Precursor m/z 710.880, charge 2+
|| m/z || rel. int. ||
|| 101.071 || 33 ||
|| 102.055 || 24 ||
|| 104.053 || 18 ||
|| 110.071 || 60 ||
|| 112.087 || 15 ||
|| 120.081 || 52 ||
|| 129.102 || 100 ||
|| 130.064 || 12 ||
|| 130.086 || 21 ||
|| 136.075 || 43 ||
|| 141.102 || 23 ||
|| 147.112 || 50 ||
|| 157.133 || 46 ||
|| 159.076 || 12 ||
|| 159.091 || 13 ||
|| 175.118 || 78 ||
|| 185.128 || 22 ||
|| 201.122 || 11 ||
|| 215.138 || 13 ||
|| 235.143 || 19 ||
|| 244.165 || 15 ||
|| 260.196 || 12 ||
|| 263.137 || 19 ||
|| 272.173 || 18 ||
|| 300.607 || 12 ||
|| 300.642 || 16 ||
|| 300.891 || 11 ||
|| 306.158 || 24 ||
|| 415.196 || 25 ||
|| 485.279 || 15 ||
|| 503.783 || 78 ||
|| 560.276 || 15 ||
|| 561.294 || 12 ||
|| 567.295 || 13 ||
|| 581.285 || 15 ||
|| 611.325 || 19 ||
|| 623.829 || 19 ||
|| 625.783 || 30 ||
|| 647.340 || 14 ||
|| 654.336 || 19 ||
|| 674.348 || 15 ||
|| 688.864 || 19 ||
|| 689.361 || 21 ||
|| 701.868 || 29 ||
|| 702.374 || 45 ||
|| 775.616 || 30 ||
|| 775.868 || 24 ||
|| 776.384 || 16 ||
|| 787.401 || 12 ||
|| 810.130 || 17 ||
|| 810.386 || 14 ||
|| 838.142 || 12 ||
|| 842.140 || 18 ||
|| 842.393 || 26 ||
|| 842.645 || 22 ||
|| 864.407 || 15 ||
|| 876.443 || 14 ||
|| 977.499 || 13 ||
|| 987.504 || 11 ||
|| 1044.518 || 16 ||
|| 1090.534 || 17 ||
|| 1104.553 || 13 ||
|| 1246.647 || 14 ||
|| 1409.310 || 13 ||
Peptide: LWDLTTGTTTRR [more likely than not]
Precursor neutral mass: 1419.745 Da
Assigned peaks:
112.087	immonium R-NH3
159.091	immonium W
175.118	y1
272.173	a2
415.196	b3
503.783	y9++
561.294	y10++
611.325	b5-H2O
623.829	b11++
654.336	y11++
674.348	y6-NH3
701.868	precursor-H2O++
702.374	precursor-NH3++
787.401	b7
876.443	y8-NH3
1090.534	b10
1104.553	y10-NH3
1246.647	b11

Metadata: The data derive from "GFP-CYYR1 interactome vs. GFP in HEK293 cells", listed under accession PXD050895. Sample species: Homo sapiens. Cleavage enzyme: trypsin. Fragmentation by HCD; spectra measured on Q Exactive HF-X.